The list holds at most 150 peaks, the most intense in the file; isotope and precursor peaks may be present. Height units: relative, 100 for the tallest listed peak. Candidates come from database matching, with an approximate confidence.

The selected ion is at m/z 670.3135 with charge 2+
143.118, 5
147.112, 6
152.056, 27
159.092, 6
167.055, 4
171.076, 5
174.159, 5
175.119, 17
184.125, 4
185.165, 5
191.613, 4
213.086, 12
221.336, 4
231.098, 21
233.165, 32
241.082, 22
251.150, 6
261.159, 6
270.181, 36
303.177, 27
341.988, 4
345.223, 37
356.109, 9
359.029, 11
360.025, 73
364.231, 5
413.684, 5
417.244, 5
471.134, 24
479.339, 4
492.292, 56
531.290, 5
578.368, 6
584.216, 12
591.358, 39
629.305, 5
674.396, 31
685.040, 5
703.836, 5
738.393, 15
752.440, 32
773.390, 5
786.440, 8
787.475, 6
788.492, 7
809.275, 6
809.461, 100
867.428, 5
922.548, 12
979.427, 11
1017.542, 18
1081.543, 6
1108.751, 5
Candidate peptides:
1. EEDDLM[Oxidation]VFGLR: almost certain
Modifications: oxidation on M6
Theoretical neutral mass: 1338.6126 Da
Explained intensity: 36%
Residues whose order the peaks leave open: D3-L5, G9-L10
Assigned peaks: 175.12 -> y1+, 345.22 -> y3+, 492.29 -> y4+, 591.36 -> y5+, 738.39 -> y6+, 1081.54 -> y9+, 674.40 -> y6-CH4SO+, 787.48 -> y7-CH4SO+, 241.08 -> b2-H2O+, 356.11 -> b3-H2O+, 471.13 -> b4-H2O+, 584.22 -> b5-H2O+, 231.10 -> a2+

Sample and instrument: In terms of species, the sample is from Caenorhabditis elegans. Proteolysis: trypsin. Mass spectrometer: Q Exactive. Note that fragments of known charge are reported as if singly charged.